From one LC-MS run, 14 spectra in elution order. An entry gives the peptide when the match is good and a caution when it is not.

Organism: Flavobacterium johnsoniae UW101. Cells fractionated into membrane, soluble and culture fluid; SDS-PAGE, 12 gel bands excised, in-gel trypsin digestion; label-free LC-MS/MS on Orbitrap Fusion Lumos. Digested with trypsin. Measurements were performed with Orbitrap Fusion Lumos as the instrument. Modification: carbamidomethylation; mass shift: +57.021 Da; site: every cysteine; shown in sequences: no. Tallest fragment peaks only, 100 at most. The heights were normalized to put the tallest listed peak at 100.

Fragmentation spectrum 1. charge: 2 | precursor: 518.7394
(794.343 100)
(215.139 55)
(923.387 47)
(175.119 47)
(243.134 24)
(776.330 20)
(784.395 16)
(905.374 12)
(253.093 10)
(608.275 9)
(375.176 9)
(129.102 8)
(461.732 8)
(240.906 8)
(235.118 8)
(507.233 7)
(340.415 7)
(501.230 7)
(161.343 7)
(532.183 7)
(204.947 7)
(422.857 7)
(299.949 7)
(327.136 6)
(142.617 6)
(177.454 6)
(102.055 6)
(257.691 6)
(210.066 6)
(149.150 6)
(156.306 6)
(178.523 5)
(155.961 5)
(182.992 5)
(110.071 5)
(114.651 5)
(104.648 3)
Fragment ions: 175.119: y1, 507.233: y3, 608.275: y4, 794.343: y6, 923.387: y7, 243.134: b2, 375.176: y2-18, 776.330: y6-18, 905.374: y7-18, 215.139: a2, 102.055: immonium E
Plausible peptides: {"IEGETNW[+31.9898]R": 0.90}

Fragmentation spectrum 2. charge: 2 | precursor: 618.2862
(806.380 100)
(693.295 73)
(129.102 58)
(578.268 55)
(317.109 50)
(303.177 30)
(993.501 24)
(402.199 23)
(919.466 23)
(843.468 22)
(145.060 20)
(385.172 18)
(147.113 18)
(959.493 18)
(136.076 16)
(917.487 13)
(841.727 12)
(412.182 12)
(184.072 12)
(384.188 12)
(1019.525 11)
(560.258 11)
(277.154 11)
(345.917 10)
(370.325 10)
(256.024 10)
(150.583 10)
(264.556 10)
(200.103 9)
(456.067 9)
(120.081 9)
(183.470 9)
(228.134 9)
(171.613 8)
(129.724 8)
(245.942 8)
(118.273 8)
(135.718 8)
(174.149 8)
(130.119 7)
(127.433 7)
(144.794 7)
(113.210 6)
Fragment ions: 303.177: y2, 578.268: y4, 693.295: y5, 806.380: y6, 919.466: y7, 145.060: b2, 317.109: b4, 560.258: y4-18, 184.072: b3-18, 412.182: b5-18
Plausible peptides: {"GSGDIIDGW[+31.9898]QR": 0.85}

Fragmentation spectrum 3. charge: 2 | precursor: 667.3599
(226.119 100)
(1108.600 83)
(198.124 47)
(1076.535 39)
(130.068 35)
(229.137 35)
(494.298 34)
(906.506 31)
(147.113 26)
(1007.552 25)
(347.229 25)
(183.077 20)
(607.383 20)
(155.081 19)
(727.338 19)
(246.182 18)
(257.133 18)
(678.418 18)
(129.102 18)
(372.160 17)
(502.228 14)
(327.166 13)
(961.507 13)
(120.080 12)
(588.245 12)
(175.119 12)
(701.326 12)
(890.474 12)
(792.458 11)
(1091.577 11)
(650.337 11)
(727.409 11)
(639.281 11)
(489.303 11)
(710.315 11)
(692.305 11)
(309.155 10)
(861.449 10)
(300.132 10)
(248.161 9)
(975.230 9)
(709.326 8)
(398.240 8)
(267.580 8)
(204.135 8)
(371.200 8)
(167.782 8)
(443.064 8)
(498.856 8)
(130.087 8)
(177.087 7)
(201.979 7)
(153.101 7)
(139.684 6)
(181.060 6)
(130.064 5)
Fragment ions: 147.113: y1, 246.182: y2, 347.229: y3, 494.298: y4, 607.383: y5, 678.418: y6, 792.458: y7, 906.506: y8, 1007.552: y9, 1108.600: y10, 226.119: b2, 327.166: b3, 727.338: b7, 129.102: y1-18, 130.087: y1-17, 1091.577: y10-17, 309.155: b3-18, 709.326: b7-18, 710.315: b7-17, 198.124: a2, 300.132: internal NNA, 120.080: immonium F
Plausible peptides: {"[+26.0157]-AQTTNNAIFTVK": 0.80}

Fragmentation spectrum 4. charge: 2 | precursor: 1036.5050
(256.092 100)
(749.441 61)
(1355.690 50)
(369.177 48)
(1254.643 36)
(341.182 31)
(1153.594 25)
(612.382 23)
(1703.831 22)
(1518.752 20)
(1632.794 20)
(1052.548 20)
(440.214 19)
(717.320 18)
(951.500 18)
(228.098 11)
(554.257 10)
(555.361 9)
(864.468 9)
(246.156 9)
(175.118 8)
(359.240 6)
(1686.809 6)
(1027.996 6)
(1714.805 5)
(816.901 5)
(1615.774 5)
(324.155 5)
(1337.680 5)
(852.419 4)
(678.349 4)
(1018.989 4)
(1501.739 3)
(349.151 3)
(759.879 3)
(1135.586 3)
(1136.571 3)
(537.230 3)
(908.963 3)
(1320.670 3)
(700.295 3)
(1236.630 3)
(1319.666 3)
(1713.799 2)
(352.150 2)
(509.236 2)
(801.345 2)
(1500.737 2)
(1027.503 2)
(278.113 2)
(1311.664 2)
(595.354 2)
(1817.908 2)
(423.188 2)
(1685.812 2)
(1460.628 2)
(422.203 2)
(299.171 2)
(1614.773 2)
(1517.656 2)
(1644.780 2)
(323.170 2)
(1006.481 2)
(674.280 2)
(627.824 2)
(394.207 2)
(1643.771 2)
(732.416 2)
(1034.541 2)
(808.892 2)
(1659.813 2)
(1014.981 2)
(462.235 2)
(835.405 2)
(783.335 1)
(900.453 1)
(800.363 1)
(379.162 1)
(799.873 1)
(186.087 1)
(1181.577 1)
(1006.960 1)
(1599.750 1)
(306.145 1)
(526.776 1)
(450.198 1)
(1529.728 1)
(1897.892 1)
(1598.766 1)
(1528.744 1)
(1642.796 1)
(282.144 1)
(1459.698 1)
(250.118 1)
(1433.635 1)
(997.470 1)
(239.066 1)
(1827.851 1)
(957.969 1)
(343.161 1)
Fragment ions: 175.118: y1, 246.156: y2, 359.240: y3, 555.361: y5, 612.382: y6, 749.441: y7, 864.468: y8, 951.500: y9, 1052.548: y10, 526.776: y10^2, 1153.594: y11, 1254.643: y12, 627.824: y12^2, 1355.690: y13, 678.349: y13^2, 1518.752: y14, 759.879: y14^2, 1632.794: y15, 816.901: y15^2, 1703.831: y16, 852.419: y16^2, 908.963: y17^2, 256.092: b2, 369.177: b3, 440.214: b4, 554.257: b5, 717.320: b6, 1460.628: b13, 1517.656: b14, 1897.892: b18, 595.354: y6-17, 732.416: y7-17, 1034.541: y10-18, 1135.586: y11-18, 1136.571: y11-17, 1236.630: y12-18, 1337.680: y13-18, 1500.737: y14-18, 1501.739: y14-17, 1614.773: y15-18, 1615.774: y15-17, 1685.812: y16-18, 1686.809: y16-17, 900.453: y17-17^2, 957.969: y18-17^2, 239.066: b2-17, 352.150: b3-17, 422.203: b4-18, 423.188: b4-17, 537.230: b5-17, 700.295: b6-17, 800.363: b7-18, 801.345: b7-17, 228.098: a2, 341.182: a3, 1027.503: precursor-18^2, 1027.996: precursor-17^2, 186.087: internal AN, 250.118: internal NY-28, 278.113: internal NY, 299.171: internal IAN, 349.151: internal ANY, 379.162: internal NYT, 450.198: internal ANYT, 462.235: internal IANY
Plausible peptides: {"[+26.0157]-NDIANYTTTTSDHGPVIAR": 0.65}

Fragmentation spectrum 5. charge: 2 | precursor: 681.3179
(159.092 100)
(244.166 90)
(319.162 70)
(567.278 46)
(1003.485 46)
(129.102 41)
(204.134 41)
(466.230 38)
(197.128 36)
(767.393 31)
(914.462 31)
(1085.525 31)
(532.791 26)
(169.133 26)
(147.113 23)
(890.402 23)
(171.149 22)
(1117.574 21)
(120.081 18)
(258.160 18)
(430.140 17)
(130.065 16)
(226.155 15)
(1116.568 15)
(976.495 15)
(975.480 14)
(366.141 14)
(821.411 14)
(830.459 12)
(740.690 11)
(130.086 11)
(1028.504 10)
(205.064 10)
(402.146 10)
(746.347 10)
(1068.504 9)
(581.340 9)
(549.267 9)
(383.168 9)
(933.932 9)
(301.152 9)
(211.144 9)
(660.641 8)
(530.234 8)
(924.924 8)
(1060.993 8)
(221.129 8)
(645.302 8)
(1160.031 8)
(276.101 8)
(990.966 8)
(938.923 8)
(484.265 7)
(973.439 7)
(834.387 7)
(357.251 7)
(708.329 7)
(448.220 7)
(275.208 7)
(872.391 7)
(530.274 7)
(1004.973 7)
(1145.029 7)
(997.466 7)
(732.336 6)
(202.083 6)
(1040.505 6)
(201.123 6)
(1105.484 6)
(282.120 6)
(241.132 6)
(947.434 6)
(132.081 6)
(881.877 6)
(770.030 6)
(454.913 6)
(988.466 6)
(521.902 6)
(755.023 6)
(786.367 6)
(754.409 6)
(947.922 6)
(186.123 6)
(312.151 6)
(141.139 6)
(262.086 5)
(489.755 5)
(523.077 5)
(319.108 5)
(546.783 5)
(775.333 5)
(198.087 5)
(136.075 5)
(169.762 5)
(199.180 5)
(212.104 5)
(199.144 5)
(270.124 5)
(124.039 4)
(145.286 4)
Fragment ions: 147.113: y1, 204.134: y2, 319.162: y3, 466.230: y4, 567.278: y5, 767.393: y7, 914.462: y8, 1028.504: y9, 1085.525: y10, 645.302: y12^2, 276.101: b3, 129.102: y1-18, 130.086: y1-17, 186.123: y2-18, 301.152: y3-18, 448.220: y4-18, 549.267: y5-18, 1068.504: y10-17, 212.104: b3-64, 383.168: b5-64, 430.140: b5-17, 530.234: b6-64, 262.086: internal GM[+15.9949]G, 319.108: internal M[+15.9949]GN, 120.081: immonium F
Plausible peptides: {"AGM[+15.9949]GNFSITFDGK at M+1": 0.99}

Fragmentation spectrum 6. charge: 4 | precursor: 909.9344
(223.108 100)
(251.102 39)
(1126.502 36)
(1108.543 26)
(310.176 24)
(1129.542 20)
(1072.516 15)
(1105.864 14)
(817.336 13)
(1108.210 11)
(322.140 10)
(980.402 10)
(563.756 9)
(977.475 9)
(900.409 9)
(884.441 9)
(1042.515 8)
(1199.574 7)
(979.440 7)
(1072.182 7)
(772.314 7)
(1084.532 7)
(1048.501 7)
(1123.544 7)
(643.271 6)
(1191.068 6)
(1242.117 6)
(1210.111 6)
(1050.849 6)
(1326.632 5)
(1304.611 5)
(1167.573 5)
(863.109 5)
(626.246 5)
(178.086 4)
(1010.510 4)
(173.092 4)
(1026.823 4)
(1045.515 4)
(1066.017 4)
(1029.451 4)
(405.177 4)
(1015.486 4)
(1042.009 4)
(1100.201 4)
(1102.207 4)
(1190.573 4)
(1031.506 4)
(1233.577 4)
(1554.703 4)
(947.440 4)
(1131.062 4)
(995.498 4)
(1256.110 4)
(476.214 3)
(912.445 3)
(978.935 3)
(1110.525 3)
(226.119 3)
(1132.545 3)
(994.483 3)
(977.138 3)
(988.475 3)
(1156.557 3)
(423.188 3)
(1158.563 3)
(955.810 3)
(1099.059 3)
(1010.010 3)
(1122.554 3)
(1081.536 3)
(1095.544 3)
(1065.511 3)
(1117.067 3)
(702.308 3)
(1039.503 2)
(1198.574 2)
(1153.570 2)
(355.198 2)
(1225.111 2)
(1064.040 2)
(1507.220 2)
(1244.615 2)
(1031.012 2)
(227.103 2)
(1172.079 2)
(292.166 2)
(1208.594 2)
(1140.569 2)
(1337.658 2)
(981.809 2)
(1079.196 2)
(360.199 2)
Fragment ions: 310.176: y2, 643.271: y4, 772.314: y5, 900.409: y6, 1029.451: y7, 1126.502: y8, 563.756: y8^2, 1042.009: y17^2, 1198.574: y20^2, 884.441: y22^3, 977.138: y24^3, 1015.486: y25^3, 1048.501: y26^3, 1072.182: y27^3, 1105.864: y28^3, 1129.542: y29^3, 251.102: b2, 322.140: b3, 423.188: b4, 1554.703: b14, 1199.574: b22^2, 1256.110: b23^2, 955.810: b26^3, 292.166: y2-18, 626.246: y4-17, 1010.010: y17-64^2, 405.177: b4-18, 476.214: b5-18, 1190.573: b22-18^2, 223.108: a2, 173.092: internal AT, 227.103: internal PE, 355.198: internal PEK, 702.308: internal PEKEW[+31.9898], 817.336: internal PEKEW[+31.9898]D, 977.475: y24^3 13C, 1010.510: y17-64^2 13C, 1042.515: y17^2 13C, 1072.516: y27^3 13C, 1191.068: b22-18^2 13C
Plausible peptides: {"SYATAVDYDVRPTDRPGM[+15.9949]SVISIPEKEW[+31.9898]DYK": 0.45, "SYATAVDYDVRPTDRP[+15.9949]GMSVISIPEKEW[+31.9898]DYK": 0.40}

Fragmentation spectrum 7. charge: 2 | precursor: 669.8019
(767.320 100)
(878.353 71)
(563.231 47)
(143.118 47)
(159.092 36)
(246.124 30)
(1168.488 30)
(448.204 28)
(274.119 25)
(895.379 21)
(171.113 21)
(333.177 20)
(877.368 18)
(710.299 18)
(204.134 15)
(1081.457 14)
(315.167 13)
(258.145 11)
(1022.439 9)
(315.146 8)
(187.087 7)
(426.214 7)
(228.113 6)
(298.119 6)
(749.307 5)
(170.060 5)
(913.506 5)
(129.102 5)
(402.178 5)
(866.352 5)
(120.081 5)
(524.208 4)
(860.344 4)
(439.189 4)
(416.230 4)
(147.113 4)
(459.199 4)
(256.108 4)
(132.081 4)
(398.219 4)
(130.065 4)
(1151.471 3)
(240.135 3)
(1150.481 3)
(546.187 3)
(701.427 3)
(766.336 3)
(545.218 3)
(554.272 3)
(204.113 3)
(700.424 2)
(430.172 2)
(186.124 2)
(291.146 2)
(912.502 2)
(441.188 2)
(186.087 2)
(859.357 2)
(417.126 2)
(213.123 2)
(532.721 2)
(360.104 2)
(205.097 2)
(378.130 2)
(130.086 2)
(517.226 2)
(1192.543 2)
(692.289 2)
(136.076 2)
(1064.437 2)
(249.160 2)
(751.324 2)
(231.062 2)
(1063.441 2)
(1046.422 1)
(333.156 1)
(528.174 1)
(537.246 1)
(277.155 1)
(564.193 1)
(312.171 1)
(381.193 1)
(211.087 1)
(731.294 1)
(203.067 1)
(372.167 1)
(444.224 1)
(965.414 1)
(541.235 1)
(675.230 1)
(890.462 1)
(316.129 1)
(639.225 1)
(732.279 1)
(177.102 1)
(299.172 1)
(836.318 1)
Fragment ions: 147.113: y1, 204.134: y2, 333.177: y3, 448.204: y4, 563.231: y5, 710.299: y6, 767.320: y7, 895.379: y8, 1081.457: y9, 541.235: y9^2, 1168.488: y10, 171.113: b2, 258.145: b3, 444.224: b4, 129.102: y1-18, 130.086: y1-17, 186.124: y2-18, 315.167: y3-18, 545.218: y5-18, 692.289: y6-18, 749.307: y7-18, 877.368: y8-18, 878.353: y8-17, 439.189: y8-18^2, 1063.441: y9-18, 1064.437: y9-17, 532.721: y9-17^2, 1150.481: y10-18, 1151.471: y10-17, 240.135: b3-18, 426.214: b4-18, 554.272: b5-18, 143.118: a2, 416.230: a4, 177.102: internal GF-28, 186.087: internal QG, 203.067: internal N[+0.9840]D-28, 205.097: internal GF, 231.062: internal N[+0.9840]D, 246.124: internal SW-28, 256.108: internal SW-18, 274.119: internal SW, 315.146: internal WQ, 333.156: internal QGF, 360.104: internal N[+0.9840]DE, 372.167: internal WQG, 378.130: internal FN[+0.9840]D, 402.178: internal SWQ, 417.126: internal N[+0.9840]DEG, 459.199: internal SWQG, 120.081: immonium F, 159.092: immonium W
Plausible peptides: {"GISWQGFN[+0.9840]DEGK": 0.99}

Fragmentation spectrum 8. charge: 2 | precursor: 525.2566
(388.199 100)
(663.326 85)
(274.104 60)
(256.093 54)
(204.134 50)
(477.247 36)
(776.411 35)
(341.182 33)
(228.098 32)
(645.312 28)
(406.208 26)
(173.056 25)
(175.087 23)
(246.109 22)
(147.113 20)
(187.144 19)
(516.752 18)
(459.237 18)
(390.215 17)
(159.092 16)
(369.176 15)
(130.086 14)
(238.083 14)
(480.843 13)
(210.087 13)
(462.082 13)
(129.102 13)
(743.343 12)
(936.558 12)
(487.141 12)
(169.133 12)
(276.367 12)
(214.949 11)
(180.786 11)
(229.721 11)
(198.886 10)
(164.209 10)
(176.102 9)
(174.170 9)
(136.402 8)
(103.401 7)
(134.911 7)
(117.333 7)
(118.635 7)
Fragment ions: 147.113: y1, 204.134: y2, 406.208: y3, 477.247: y4, 663.326: y5, 776.411: y6, 173.056: b2, 274.104: b3, 129.102: y1-18, 130.086: y1-17, 388.199: y3-18, 459.237: y4-18, 256.093: b3-18, 369.176: b4-18, 246.109: a3, 159.092: immonium W
Plausible peptides: {"DGTLWAW[+15.9949]GK": 0.75}

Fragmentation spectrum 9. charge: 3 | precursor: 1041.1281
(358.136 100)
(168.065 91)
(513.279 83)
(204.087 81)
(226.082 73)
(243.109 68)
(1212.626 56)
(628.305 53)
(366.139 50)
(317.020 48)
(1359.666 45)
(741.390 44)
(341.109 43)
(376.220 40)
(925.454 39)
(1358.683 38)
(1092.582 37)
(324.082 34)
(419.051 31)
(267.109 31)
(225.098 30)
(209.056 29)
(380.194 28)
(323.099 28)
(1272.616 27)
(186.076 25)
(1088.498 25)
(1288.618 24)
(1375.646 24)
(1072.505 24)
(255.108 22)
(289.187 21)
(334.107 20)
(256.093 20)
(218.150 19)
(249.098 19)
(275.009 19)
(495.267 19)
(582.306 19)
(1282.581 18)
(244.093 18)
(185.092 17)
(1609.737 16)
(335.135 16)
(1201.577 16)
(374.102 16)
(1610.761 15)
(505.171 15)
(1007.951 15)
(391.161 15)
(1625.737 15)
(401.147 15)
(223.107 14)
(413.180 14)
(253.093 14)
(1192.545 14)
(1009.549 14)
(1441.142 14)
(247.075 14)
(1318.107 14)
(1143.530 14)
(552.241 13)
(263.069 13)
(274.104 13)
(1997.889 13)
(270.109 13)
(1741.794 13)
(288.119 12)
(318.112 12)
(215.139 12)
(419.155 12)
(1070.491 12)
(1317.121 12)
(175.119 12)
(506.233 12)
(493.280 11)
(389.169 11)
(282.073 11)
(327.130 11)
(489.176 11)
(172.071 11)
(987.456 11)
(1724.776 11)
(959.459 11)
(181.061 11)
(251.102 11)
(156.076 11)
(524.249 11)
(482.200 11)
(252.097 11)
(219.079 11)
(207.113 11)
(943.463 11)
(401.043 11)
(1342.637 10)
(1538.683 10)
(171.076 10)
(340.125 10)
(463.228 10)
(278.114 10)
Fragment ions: 218.150: y2, 289.187: y3, 376.220: y4, 513.279: y5, 628.305: y6, 741.390: y7, 943.463: y8, 1072.505: y9, 1272.616: y11, 1359.666: y12, 1609.737: y14, 1724.776: y15, 243.109: b2, 358.136: b3, 505.171: b4, 495.267: y5-18, 925.454: y8-18, 463.228: y8-18^2, 1342.637: y12-17, 225.098: b2-18, 226.082: b2-17, 340.125: b3-18, 341.109: b3-17, 256.093: internal ADS-18, 270.109: internal TAD-18, 274.104: internal ADS, 288.119: internal TAD, 334.107: internal DM[+15.9949]A, 335.135: internal YNG, 389.169: internal TTAD
Plausible peptides: {"NQDM[+15.9949]AYNGTITTADSYSSIEW[+15.9949]LDHSAAK": 0.90}

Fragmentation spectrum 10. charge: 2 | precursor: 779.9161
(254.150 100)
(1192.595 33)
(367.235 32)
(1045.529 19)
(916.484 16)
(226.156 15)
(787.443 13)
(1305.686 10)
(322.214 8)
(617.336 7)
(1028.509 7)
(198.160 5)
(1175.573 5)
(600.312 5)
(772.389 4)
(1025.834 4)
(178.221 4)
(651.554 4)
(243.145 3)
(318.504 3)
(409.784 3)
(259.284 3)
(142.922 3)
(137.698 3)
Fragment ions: 617.336: y5, 787.443: y7, 916.484: y8, 1045.529: y9, 1192.595: y10, 1305.686: y11, 254.150: b2, 367.235: b3, 772.389: b6, 600.312: y5-17, 1028.509: y9-17, 1175.573: y10-17, 226.156: a2, 243.145: internal NK
Plausible peptides: {"[+26.0157]-INIFEEAVNNNKK": 0.85}

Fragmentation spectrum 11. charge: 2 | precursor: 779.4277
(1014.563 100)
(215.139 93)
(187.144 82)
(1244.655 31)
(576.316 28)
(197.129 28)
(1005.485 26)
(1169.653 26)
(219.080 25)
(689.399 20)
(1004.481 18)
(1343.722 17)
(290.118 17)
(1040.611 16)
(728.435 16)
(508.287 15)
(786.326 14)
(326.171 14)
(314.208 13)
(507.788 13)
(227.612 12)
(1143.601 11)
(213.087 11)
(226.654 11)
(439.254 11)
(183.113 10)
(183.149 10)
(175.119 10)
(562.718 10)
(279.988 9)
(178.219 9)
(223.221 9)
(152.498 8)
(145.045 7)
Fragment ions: 576.316: y4, 689.399: y5, 1014.563: y8, 507.788: y8^2, 1143.601: y9, 1244.655: y10, 1343.722: y11, 215.139: b2, 314.208: b3, 197.129: b2-18, 187.144: a2, 326.171: internal PEV, 439.254: internal PEVI, 508.287: y8^2 13C
Plausible peptides: {"TLVTEPEVINW[+15.9949]IK": 0.70}

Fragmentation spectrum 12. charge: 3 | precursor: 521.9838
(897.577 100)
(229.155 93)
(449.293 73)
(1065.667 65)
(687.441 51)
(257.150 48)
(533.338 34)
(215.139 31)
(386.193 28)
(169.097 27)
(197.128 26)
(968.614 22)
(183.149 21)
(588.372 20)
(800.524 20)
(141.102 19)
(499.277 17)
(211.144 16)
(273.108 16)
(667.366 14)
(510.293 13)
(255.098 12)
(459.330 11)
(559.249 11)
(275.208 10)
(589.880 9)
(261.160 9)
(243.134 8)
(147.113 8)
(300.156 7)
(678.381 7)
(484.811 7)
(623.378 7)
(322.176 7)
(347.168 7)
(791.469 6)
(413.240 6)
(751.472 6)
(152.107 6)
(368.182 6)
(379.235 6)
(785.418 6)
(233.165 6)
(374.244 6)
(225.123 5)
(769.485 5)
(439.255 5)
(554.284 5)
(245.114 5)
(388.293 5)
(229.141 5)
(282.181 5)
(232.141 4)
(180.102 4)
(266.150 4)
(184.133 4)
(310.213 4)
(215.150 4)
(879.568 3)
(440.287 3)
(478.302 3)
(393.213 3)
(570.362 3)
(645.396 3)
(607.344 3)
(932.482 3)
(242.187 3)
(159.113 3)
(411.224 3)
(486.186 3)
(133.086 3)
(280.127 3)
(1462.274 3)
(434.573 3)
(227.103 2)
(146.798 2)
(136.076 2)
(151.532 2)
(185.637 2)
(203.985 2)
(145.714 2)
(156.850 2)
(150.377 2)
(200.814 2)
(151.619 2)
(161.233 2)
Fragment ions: 147.113: y1, 275.208: y2, 388.293: y3, 459.330: y4, 588.372: y5, 687.441: y6, 800.524: y7, 897.577: y8, 449.293: y8^2, 968.614: y9, 484.811: y9^2, 1065.667: y10, 533.338: y10^2, 589.880: y11^2, 257.150: b2, 386.193: b3, 499.277: b4, 667.366: b6, 570.362: y5-18, 879.568: y8-18, 440.287: y8-18^2, 645.396: y12-18^2, 368.182: b3-18, 229.155: a2, 141.102: internal PA-28, 169.097: internal PA, 183.149: internal LP-28, 211.144: internal LP, 215.139: internal EL-28, 225.123: internal EL-18, 242.187: internal LK, 243.134: internal EL, 245.114: internal E[+14.0157]E-28, 255.098: internal E[+14.0157]E-18, 266.150: internal PAP, 273.108: internal E[+14.0157]E, 282.181: internal LPA, 300.156: internal VEA, 310.213: internal PIV, 379.235: internal LPAP, 411.224: internal ELPA, 413.240: internal IVEA, 439.255: internal PIVE, 478.302: internal PAPIV, 510.293: internal PIVEA, 607.344: internal PAPIVE, 623.378: internal PIVEAL
Plausible peptides: {"LE[+14.0157]ELPAPIVEALKK": 0.60, "LEE[+14.0157]LPAPIVEALKK": 0.25}

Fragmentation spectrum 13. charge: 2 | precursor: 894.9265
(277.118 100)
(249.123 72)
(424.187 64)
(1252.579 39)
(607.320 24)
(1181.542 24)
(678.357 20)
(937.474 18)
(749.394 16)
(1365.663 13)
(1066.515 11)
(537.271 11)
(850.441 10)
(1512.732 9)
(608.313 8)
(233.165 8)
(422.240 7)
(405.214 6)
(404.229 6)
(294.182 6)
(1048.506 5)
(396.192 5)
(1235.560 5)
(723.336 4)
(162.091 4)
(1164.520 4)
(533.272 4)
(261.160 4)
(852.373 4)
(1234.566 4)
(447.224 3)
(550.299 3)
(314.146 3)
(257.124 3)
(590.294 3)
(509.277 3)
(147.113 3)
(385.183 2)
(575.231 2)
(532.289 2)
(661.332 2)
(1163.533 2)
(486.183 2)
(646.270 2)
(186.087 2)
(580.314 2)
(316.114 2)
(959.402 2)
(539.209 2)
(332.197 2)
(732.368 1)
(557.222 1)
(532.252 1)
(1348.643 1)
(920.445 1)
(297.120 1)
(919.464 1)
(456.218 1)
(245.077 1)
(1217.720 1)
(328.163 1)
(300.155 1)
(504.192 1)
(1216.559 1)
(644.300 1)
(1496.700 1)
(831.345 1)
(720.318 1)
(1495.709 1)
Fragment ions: 147.113: y1, 294.182: y2, 422.240: y3, 550.299: y4, 607.320: y5, 678.357: y6, 749.394: y7, 850.441: y8, 937.474: y9, 1066.515: y10, 1181.542: y11, 1252.579: y12, 1365.663: y13, 1512.732: y14, 277.118: b2, 424.187: b3, 537.271: b4, 608.313: b5, 723.336: b6, 852.373: b7, 404.229: y3-18, 405.214: y3-17, 532.289: y4-18, 533.272: y4-17, 661.332: y6-17, 732.368: y7-17, 919.464: y9-18, 920.445: y9-17, 1048.506: y10-18, 1163.533: y11-18, 1234.566: y12-18, 1235.560: y12-17, 1348.643: y13-17, 1495.709: y14-17, 590.294: b5-18, 1164.520: b11-18, 249.123: a2, 396.192: a3, 509.277: a4, 580.314: a5, 186.087: internal GQ, 233.165: internal FI-28, 245.077: internal DE, 257.124: internal QQ, 261.160: internal FI, 300.155: internal IAD, 314.146: internal GQQ, 316.114: internal ADE, 328.163: internal AAGQ, 332.197: internal FIA, 385.183: internal AGQQ, 447.224: internal FIAD, 1496.700: y14-17 13C
Plausible peptides: {"[+26.0157]-SYFIADESTAAGQQFK": 0.85}

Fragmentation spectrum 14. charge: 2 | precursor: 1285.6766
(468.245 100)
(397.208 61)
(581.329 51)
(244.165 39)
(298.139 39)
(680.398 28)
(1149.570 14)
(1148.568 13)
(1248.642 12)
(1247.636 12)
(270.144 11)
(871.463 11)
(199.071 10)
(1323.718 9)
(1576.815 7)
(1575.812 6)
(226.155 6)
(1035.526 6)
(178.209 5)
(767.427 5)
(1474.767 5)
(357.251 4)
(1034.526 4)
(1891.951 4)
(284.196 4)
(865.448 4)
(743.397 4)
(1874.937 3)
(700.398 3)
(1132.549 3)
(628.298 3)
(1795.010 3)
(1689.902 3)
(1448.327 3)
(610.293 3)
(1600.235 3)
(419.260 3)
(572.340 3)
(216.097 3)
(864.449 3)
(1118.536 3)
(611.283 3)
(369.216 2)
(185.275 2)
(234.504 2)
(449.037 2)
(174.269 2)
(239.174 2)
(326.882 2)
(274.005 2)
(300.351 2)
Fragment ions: 244.165: y2, 357.251: y3, 572.340: y5, 700.398: y6, 871.463: y8, 1034.526: y9, 1148.568: y10, 1247.636: y11, 1474.767: y13, 1575.812: y14, 199.071: b2, 298.139: b3, 397.208: b4, 468.245: b5, 581.329: b6, 680.398: b7, 767.427: b8, 1323.718: b13, 226.155: y2-18, 864.449: b9-18, 270.144: a3, 369.216: a4, 216.097: internal TN, 284.196: internal VAL, 1149.570: y10 13C, 1248.642: y11 13C, 1576.815: y14 13C
Plausible peptides: {"[+26.0157]-DGVVALVSDITNIVNYGNQNTIPK": 0.90}